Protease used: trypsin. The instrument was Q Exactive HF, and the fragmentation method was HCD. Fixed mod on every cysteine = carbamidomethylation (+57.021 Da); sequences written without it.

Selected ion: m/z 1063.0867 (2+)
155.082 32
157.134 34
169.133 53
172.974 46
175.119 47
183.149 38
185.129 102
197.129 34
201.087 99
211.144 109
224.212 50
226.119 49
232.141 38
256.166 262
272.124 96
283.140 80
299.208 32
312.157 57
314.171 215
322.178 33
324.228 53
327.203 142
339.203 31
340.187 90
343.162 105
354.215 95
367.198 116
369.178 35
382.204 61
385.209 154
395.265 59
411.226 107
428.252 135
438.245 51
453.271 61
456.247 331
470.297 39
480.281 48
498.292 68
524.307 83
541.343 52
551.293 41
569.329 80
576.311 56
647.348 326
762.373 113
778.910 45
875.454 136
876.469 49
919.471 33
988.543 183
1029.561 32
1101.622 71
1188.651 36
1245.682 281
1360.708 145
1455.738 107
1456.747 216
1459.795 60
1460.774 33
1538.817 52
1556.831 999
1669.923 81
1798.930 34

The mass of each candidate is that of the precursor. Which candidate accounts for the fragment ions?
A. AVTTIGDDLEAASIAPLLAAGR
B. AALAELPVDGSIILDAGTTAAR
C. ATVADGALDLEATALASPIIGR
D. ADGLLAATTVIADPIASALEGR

B fits best. In terms of matched b and y ions, the counts are 2 for A, 16 for B, 2 for C and 2 for D.

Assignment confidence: 99%
Explained peaks:
1556.831  y_16
456.247  b_5
647.348  y_7
1245.682  y_13
256.166  b_3
314.171  internal LAE
988.543  y_10
385.209  internal ALAE
1360.708  y_14
327.203  b_4
875.454  y_9
428.252  a_5
762.373  y_8
211.144  internal LP
411.226  internal AELP
185.129  internal AL
201.087  internal AE
272.124  internal VDG
340.187  internal ELP
1669.923  y_17
569.329  b_6
1101.622  y_11
312.157  internal PVD
576.311  y_6
169.133  internal PV-CO
1538.817  y_16-H2O
175.119  y_1
183.149  internal LP-CO
1188.651  y_12
369.178  internal PVDG
197.129  internal PV
157.134  internal AL-CO
322.178  internal ELP-H2O
299.208  a_4